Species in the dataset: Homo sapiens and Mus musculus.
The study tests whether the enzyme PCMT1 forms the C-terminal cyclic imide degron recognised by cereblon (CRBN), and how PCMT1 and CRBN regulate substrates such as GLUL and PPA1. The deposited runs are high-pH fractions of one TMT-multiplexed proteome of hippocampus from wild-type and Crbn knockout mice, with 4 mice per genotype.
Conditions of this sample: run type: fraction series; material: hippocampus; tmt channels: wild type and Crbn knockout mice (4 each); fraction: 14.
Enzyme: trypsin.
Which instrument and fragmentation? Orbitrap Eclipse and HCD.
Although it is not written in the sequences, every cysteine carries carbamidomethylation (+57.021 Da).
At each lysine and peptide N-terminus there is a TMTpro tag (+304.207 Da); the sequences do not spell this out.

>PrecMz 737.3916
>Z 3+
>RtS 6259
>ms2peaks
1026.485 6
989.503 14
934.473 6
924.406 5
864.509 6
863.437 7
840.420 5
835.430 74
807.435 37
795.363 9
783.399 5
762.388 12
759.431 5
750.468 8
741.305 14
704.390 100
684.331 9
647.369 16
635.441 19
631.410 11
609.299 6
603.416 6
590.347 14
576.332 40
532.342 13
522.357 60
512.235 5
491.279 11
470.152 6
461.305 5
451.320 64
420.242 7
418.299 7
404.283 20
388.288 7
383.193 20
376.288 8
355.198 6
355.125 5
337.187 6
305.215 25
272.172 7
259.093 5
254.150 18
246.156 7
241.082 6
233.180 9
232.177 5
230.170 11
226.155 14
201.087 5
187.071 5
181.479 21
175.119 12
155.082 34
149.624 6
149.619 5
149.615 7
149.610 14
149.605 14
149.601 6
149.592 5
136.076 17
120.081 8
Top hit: VGDAGMPGVEENDLAK, probability 99%
PTMs: only the fixed ones
Error: -0.7 ppm
Share of listed intensity explained: 62%
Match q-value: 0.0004
Protein: Protein GOLM2 (Golm2, Q6P2L7)
Residues: 245-260
Protein's organism: Mus musculus
Neutral mass: 2209.153 Da
Fragment ions: 704.390 = b5+, 835.430 = b6+, 451.320 = y1+, 522.357 = y2+, 576.332 = b3+, 807.435 = a6+, 155.082 = PG internal, 305.215 = intact tag, 404.283 = b1+, 383.193 = PGVE internal, 635.441 = y3+, 254.150 = PGV internal, 647.369 = b4+, 989.503 = b8+, 376.288 = a1+, 750.468 = y4+, 241.082 = EE-H2O internal, 864.509 = y5+, 187.071 = DA internal, 461.305 = b2+, 259.093 = EE internal, 512.235 = PGVEE internal